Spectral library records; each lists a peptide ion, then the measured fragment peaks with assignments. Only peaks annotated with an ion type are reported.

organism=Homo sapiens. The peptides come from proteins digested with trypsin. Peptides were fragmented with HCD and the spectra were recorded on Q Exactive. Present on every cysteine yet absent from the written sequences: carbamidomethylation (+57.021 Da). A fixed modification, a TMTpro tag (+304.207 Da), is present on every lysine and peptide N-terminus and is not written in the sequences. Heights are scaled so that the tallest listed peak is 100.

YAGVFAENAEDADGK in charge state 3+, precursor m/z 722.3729
102.055	15	imm(E)
120.081	100	imm(F)
136.076	10	imm(Y)
158.092	10	internal NA-28
173.092	5	internal AE-28
186.087	16	internal NA
201.087	19	internal AE
219.113	10	internal FA
226.082	7	internal EN-18
244.092	9	internal EN
297.119	7	internal AEN-18
298.103	5	internal AED-18
305.214	7	tag ion
315.129	10	internal AEN
316.113	7	internal AED
348.155	9	internal FAE
451.318	24	y1
468.277	12	b1
508.341	68	y2
596.334	9	b3
623.366	35	y3
667.409	7	a4
694.405	21	y4
695.404	52	b4
809.430	20	y5
842.471	22	b5
913.508	18	b6
938.476	9	y6
1042.550	7	b7
Match probability: 99%

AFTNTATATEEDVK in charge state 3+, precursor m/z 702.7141
102.055	7	imm(E)
120.081	7	imm(F)
145.097	9	internal TA-28
155.081	8	internal TA-18
173.092	15	internal TA
203.102	9	internal TE-28
213.086	7	internal TE-18
231.097	16	internal TE
305.214	7	tag ion
356.108	5	internal EED-18
360.139	6	internal TEE
374.119	5	internal EED
376.251	12	b1
451.319	100	y1
475.166	8	internal TEED
523.318	8	b2
550.387	32	y2
624.366	12	b3
665.414	24	y3
738.409	15	b4
776.446	4	y4-18
794.457	28	y4
821.447	4	b5-18
839.456	9	b5
910.494	11	b6
923.500	5	y5
993.528	5	b7-18
1011.539	7	b7
1024.548	7	y6
1082.577	6	b8
1095.583	3	y7
Match probability: 99%

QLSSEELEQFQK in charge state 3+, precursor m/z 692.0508
101.071	21	imm(Q)
102.055	50	imm(E)
120.081	43	imm(F)
199.071	10	internal SE-18
215.139	9	internal EL-28
217.082	9	internal SE
225.123	6	internal EL-18
240.098	27	internal EQ-18
241.081	6	internal EE-18
243.134	25	internal EL
248.139	6	internal QF-28
258.108	14	internal EQ
259.092	13	internal EE
276.134	11	internal QF
305.214	9	tag ion
328.114	3	internal SEE-18
346.124	11	internal SEE
354.166	3	internal EEL-18
371.192	5	internal LEQ
372.176	4	internal EEL
433.273	23	b1
451.319	100	y1
546.356	20	b2
561.367	7	y2-18
562.350	26	y2-17
579.378	67	y2
615.380	3	b3-18
633.388	25	b3
702.410	4	b4-18
720.420	12	b4
726.446	35	y3
837.477	6	y4-17
849.463	22	b5
854.504	8	y4
978.506	43	b6
983.549	4	y5
984.550	4	y5+i
1091.588	11	b7
1220.631	7	b8
Match probability: 99%

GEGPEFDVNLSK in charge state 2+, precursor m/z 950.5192
305.214	51	tag ion
362.236	35	b1
451.319	96	y1
463.284	21	a2
491.278	90	b2
538.351	100	y2
548.300	45	b3
651.436	30	y3
765.479	52	y4
774.395	54	b5
864.548	68	y5
1036.492	81	b7
1249.594	18	b9
1362.688	19	b10
1409.763	20	y10
1410.762	26	y10+i
Match probability: 99%